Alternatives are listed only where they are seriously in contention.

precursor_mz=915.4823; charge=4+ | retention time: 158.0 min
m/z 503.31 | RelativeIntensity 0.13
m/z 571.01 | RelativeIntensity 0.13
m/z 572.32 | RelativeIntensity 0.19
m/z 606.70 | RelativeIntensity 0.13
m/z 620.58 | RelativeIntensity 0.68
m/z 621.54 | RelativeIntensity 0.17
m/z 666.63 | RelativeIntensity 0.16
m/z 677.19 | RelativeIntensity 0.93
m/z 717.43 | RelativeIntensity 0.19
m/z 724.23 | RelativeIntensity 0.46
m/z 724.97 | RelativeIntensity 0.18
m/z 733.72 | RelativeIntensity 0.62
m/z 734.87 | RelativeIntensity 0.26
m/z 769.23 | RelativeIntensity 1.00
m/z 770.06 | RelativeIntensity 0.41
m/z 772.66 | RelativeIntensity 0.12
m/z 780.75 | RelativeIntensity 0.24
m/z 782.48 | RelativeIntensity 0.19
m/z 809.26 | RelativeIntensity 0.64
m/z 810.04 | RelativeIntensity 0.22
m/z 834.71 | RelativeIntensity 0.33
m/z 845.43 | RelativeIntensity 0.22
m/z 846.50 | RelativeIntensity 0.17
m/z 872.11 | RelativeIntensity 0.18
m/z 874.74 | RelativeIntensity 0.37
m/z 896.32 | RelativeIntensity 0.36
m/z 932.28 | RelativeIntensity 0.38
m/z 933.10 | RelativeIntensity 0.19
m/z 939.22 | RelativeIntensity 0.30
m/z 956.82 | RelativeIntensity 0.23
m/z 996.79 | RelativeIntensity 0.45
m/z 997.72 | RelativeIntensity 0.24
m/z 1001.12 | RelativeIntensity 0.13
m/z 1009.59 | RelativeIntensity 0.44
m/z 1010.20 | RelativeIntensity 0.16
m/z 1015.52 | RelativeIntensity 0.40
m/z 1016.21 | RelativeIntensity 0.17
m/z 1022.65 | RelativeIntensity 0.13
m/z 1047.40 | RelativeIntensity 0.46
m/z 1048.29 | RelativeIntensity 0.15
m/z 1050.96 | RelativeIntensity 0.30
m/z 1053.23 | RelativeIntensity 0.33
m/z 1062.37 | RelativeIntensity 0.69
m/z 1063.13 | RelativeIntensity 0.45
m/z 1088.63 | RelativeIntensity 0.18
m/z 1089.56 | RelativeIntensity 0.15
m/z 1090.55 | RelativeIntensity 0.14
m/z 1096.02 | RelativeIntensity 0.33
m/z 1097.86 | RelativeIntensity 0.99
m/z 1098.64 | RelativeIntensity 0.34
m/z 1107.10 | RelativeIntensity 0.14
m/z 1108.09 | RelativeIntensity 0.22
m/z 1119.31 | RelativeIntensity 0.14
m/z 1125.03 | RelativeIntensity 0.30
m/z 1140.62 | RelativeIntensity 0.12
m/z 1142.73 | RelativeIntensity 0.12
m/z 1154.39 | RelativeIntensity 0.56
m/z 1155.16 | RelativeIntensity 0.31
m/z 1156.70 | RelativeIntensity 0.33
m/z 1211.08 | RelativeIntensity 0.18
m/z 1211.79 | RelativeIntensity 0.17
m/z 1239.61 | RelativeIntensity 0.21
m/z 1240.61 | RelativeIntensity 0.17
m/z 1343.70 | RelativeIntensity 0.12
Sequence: (tmt)-QVDPLNEDVLLAMEDMGLDK(tmt)EQTLQSLR
Reliability: high
Competing matches: none
Modified residues: a TMT 6/10/11-plex tag on the N-terminus and a TMT 6/10/11-plex tag on K20; Calculated mass: 3657.8999 Da; Error: +0.0 ppm; Intensity explained: 37%; Backbone bonds with an ion: 19 of 27; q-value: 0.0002; Source protein: Serine/threonine-protein kinase SIK3 (SIK3, Q9Y2K2); Taxon: Homo sapiens
Explained peaks:
503.31	y4
572.32	b3
666.63	y9^2
717.43	y6
780.75	y11^2
782.48	b5
809.26	y12^2
845.43	y7
874.74	y13^2
896.32	b6
932.28	y14^2
956.82	b15^2
996.79	y15^2
1050.96	b17^2
1062.37	y16^2
1097.86	y17^2
1107.10	b18^2
1140.62	b8
1154.39	y18^2
1211.08	y19^2
1239.61	b9
1240.61	b9 M+1
1343.70	b20^2

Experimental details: Source organism: Homo sapiens. The enzyme used for digestion was trypsin. The peptide ions were fragmented by CID; the mass spectrometer was Orbitrap Fusion Lumos. Fragments were measured at unit resolution, so match them within 0.5 m/z.